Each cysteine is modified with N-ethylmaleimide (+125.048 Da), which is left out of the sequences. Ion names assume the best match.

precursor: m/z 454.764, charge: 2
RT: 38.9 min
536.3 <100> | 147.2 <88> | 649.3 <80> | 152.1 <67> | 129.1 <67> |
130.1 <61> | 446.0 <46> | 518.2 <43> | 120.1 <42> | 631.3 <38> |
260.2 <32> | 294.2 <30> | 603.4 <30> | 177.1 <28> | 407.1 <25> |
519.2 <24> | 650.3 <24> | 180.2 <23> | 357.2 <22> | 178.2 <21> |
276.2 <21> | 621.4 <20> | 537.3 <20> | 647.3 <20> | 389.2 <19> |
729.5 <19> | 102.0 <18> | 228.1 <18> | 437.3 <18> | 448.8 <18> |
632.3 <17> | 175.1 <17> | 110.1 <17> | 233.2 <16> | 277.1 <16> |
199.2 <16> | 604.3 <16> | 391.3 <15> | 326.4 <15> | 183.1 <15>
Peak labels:
ion	m/z
b4	536.3
y1	147.2
b5	649.3
a1	152.1
y1-18	129.1
parent-18^2+	446.0
b4-18	518.2
b5-18	631.3
y2	260.2
b2	294.2
b5 isotope	650.3
b1	180.2
b2-18	276.2
a5	621.4
b4 isotope	537.3
b3-18	389.2
y6	729.5
imm H	110.1
Likeliest peptide: [Acetyl]-HNLEIIK (prob. 90%)
PTMs: acetylation on the N-terminus
Chemical formula: C41H69N11O12
Explained intensity: 61%
Bonds covered: 5 of 6
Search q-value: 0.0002

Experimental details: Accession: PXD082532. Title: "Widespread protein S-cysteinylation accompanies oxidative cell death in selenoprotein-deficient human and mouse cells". The study's record names Homo sapiens and Mus musculus. Recorded for this sample: extract: in-gel tryptic digest. Proteolysis was carried out with trypsin. The instrument in this experiment was Orbitrap Fusion Lumos; ions were fragmented by HCD. Fragment m/z values are accurate only to about 0.5.